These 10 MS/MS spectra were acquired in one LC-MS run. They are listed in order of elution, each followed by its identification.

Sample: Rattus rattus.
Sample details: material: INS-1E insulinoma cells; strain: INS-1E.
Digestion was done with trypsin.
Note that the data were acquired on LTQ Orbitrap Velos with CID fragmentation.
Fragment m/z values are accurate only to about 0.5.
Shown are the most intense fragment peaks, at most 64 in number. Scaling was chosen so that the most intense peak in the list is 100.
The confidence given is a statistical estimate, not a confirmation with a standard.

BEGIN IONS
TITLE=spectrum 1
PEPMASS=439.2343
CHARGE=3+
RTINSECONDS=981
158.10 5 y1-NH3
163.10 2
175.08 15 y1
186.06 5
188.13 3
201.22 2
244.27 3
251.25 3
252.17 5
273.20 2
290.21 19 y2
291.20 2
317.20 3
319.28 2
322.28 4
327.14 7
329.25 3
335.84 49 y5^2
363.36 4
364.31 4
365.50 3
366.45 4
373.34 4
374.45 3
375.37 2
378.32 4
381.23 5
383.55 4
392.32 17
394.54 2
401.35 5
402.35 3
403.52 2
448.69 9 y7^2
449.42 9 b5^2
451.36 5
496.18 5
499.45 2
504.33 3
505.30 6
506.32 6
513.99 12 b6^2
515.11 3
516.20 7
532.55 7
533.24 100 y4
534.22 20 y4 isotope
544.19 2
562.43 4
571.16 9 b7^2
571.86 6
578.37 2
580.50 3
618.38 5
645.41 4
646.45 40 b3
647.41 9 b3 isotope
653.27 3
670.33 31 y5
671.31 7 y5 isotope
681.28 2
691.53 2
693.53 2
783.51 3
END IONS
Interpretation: [+304.2054]-DLLHNEDR
Confidence: almost certain
Alternatives: nothing close
Neutral mass: 1314.681 Da

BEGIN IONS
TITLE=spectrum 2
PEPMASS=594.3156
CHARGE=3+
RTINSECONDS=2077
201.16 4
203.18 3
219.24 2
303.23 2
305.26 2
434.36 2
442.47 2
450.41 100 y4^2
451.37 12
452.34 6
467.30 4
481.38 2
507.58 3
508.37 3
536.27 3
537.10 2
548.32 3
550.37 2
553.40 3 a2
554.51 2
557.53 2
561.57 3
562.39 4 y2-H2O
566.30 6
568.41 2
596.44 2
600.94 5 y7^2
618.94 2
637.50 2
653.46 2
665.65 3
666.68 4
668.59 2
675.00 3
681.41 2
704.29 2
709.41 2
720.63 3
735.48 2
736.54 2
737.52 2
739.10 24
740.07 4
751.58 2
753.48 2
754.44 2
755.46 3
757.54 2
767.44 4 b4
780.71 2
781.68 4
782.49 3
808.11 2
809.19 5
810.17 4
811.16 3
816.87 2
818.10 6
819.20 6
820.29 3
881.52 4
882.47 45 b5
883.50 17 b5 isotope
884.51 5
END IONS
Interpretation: [+304.2054]-FEGEDYREK[+304.2054]
Confidence: almost certain
Alternatives: nothing close
Neutral mass: 1779.925 Da

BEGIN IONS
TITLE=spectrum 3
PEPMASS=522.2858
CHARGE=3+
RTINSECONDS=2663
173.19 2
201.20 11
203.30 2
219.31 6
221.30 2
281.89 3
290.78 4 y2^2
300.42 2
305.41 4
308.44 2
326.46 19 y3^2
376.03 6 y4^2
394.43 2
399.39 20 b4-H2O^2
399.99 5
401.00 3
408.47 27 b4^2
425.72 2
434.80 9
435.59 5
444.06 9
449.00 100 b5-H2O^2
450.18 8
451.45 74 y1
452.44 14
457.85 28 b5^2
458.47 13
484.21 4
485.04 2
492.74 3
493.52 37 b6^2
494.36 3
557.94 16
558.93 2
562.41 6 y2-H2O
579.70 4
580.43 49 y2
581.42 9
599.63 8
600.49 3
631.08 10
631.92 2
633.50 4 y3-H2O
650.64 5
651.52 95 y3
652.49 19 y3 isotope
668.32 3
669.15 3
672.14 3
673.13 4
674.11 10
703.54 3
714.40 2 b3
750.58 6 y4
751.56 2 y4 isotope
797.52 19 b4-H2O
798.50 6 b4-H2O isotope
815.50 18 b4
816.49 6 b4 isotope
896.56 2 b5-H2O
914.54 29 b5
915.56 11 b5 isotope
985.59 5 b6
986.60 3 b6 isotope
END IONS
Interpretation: [+304.2054]-FM[+15.9949]DTVAEK[+304.2054]
Confidence: almost certain
Alternatives: nothing close
Neutral mass: 1563.836 Da

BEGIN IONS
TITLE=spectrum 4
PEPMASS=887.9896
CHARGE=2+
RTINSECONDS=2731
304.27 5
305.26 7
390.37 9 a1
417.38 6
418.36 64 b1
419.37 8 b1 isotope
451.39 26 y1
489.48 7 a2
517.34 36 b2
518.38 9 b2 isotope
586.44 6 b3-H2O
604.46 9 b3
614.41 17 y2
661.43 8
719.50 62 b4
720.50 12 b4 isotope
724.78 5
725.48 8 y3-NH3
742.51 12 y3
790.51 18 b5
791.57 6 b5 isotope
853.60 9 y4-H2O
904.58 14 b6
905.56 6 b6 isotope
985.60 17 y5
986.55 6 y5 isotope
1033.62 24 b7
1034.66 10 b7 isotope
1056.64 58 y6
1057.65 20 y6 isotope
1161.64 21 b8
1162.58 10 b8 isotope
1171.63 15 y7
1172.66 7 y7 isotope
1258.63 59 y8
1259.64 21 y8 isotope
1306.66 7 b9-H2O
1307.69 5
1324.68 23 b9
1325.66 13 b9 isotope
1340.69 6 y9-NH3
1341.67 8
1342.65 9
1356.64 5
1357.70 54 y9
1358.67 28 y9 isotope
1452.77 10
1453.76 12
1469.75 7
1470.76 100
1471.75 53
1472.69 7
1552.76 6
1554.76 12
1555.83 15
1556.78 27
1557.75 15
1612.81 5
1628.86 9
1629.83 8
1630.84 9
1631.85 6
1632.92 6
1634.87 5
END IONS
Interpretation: [+304.2054]-LVSDANEQYK[+304.2054]
Confidence: almost certain
Alternatives: nothing close
Neutral mass: 1773.965 Da

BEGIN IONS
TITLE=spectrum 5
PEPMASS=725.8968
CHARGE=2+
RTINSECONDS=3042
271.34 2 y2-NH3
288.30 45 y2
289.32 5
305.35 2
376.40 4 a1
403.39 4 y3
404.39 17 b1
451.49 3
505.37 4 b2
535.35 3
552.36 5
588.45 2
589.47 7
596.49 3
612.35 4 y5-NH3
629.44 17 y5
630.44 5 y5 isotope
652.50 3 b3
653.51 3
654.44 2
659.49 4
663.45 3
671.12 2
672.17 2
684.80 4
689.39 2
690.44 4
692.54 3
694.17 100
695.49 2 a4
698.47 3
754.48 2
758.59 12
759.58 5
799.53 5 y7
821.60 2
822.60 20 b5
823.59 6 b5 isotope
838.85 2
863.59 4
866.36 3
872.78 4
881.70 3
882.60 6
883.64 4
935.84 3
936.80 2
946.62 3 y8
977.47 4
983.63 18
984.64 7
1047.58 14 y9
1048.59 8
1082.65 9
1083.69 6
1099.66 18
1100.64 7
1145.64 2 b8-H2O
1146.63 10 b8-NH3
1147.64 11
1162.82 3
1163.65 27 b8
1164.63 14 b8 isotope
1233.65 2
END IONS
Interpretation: [+304.2054]-VTM[+15.9949]AVPEDLR
Confidence: almost certain
Alternatives: nothing close
Neutral mass: 1449.779 Da

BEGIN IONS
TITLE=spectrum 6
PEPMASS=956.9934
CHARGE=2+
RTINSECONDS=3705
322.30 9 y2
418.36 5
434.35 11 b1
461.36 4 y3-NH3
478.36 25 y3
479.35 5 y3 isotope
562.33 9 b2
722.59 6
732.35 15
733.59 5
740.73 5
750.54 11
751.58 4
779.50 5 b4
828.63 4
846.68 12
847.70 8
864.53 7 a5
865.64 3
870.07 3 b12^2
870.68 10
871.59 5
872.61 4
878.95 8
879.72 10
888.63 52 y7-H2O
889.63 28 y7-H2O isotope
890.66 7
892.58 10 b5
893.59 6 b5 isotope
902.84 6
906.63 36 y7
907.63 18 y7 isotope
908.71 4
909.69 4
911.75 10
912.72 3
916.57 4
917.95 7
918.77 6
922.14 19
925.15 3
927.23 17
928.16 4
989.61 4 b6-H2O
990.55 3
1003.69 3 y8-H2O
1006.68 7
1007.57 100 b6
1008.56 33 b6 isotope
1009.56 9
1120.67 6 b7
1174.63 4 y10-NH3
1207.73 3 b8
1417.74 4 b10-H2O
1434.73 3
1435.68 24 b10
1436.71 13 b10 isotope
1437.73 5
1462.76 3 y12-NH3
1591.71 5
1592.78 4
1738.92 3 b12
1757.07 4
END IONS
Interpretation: [+304.2054]-EQC[+57.0215]GLDLSIDRFR
Confidence: almost certain
Alternatives: nothing close
Neutral mass: 1911.972 Da

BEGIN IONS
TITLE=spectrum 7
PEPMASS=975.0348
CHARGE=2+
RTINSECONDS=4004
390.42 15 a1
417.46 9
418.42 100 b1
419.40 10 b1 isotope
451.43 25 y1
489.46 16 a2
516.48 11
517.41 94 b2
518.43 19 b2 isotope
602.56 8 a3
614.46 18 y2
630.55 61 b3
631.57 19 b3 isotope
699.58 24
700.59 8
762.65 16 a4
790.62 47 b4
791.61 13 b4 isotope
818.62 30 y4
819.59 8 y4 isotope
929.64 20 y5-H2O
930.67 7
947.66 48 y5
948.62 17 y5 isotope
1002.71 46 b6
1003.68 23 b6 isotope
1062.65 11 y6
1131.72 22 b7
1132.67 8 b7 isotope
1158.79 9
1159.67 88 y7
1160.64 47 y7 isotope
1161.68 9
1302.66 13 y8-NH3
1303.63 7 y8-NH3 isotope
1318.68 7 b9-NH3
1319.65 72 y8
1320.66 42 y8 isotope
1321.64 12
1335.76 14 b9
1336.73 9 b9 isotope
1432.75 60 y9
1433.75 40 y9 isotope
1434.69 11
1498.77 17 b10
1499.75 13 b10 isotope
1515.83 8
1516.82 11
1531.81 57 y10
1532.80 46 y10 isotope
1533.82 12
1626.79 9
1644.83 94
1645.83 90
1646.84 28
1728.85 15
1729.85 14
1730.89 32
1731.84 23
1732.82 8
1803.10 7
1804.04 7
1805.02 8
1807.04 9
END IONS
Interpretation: [+304.2054]-LVIC[+57.0215]PDEGFYK[+304.2054]
Confidence: almost certain
Alternatives: nothing close
Neutral mass: 1948.055 Da

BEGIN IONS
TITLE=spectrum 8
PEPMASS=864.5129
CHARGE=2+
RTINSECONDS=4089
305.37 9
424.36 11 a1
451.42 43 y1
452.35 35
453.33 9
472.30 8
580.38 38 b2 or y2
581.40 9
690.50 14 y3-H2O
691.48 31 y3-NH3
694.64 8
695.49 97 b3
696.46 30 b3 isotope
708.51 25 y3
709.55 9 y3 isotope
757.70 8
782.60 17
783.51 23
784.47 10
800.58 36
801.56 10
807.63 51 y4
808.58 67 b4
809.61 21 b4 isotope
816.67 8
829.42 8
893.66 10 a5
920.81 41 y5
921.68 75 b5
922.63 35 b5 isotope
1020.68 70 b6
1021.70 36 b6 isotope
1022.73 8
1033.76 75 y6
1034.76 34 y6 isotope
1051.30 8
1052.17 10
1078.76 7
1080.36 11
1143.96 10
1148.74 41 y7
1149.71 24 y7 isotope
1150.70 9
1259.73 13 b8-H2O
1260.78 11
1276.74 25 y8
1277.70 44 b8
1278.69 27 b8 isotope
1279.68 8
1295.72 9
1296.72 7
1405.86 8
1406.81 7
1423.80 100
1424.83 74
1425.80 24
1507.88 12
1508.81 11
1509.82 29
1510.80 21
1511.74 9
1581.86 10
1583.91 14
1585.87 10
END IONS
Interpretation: [+304.2054]-FQDLLVQEK[+304.2054]
Confidence: almost certain
Alternatives: nothing close
Neutral mass: 1727.011 Da

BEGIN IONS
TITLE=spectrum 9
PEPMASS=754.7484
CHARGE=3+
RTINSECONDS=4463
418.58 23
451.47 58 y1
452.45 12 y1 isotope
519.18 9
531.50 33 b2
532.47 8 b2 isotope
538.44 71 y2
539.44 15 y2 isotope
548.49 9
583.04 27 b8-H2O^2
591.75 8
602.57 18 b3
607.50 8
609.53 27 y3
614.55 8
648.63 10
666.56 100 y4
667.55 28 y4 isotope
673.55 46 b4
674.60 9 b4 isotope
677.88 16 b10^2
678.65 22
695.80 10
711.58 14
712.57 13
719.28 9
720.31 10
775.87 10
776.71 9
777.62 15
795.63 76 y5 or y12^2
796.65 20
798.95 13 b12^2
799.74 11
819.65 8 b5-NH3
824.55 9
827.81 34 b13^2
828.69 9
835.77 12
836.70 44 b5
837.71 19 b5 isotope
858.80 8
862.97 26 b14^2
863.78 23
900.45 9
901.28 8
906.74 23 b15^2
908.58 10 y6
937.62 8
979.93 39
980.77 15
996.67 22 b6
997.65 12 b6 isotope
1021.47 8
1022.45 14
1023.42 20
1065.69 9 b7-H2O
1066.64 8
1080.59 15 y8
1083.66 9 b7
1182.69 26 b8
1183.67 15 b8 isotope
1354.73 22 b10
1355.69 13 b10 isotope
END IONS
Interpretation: [+304.2054]-LIAAYC[+57.0215]SVGDIEGASK[+304.2054]
Confidence: almost certain
Alternatives: nothing close
Neutral mass: 2261.223 Da

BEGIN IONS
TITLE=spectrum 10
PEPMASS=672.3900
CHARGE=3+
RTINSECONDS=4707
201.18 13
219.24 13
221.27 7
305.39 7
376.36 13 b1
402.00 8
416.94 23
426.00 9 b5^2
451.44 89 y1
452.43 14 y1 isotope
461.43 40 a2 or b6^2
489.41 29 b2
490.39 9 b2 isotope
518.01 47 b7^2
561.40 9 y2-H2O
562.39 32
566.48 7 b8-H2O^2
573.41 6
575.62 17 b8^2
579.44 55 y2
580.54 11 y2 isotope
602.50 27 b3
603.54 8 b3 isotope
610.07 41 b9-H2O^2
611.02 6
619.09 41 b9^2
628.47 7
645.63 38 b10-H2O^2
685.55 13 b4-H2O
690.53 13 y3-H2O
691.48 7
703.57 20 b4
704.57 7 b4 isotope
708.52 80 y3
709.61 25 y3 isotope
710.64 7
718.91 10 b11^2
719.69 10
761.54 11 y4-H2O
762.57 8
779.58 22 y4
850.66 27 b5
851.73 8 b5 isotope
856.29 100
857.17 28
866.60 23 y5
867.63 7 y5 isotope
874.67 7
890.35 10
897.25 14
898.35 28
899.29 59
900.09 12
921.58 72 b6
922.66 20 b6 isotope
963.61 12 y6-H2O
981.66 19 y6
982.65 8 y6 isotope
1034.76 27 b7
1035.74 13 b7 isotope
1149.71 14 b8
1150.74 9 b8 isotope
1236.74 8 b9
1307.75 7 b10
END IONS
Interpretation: [+304.2054]-AILTFALDSAEQK[+304.2054]
Confidence: almost certain
Alternatives: nothing close
Neutral mass: 2014.148 Da